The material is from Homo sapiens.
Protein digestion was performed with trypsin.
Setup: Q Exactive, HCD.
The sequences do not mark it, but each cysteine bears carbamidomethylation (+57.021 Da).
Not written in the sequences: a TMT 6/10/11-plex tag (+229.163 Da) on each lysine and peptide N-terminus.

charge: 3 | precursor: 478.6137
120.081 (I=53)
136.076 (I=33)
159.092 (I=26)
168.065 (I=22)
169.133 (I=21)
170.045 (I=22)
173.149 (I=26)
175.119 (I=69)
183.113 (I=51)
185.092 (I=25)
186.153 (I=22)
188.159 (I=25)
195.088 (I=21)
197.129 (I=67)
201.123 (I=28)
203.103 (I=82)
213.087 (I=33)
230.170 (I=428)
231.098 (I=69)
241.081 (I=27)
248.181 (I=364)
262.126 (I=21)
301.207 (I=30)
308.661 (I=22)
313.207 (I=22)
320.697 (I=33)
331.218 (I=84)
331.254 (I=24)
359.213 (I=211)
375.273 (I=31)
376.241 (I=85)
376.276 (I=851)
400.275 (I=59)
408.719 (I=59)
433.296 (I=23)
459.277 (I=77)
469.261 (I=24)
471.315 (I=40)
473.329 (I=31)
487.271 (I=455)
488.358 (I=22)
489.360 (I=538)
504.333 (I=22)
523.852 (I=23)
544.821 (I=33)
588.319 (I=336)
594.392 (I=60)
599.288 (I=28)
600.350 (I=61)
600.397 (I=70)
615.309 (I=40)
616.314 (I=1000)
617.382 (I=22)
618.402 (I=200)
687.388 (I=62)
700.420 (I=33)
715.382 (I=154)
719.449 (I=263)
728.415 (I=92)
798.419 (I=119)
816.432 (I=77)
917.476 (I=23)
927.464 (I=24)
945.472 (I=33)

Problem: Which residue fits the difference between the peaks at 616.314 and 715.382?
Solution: A gap of 99.068 fits valine (V), residue mass 99.068.

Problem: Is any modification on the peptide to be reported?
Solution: None to report.

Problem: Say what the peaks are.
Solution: y(1) at 376.276, y(2) at 489.360, y(3) at 618.402, y(4) at 719.449, b(1) at 359.213, b(2) at 487.271, b(3) at 616.314, b(4) at 715.382, b(5) at 816.432, b(6) at 945.472, y(3)-H2O at 600.397, b(2)-H2O at 469.261, b(3)-NH3 at 599.288, b(5)-H2O at 798.419, b(6)-H2O at 927.464, a(1) at 331.218, a(2) at 459.277, a(3) at 588.319, a(4) at 687.388, a(6) at 917.476, int(VT-H2O) at 183.113, int(VT) at 201.123, int(TE-CO) at 203.103, int(TE-H2O) at 213.087, int(TE) at 231.098, intact tag at 230.170

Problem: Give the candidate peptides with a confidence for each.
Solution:
1) EQEVTELK	0.99

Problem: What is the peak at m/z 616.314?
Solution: What appears at m/z 616.314 is b(3), namely the first 3 residues (EQE), charge 1+.

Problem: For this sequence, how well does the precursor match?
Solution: The deviation from the calculated m/z of 478.6132 is +1.0 ppm.

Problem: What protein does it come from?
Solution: Myosin-14 (MYH14, Q7Z406), residues 1190 to 1197.

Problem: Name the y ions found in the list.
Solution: y1, y2, y3 and y4.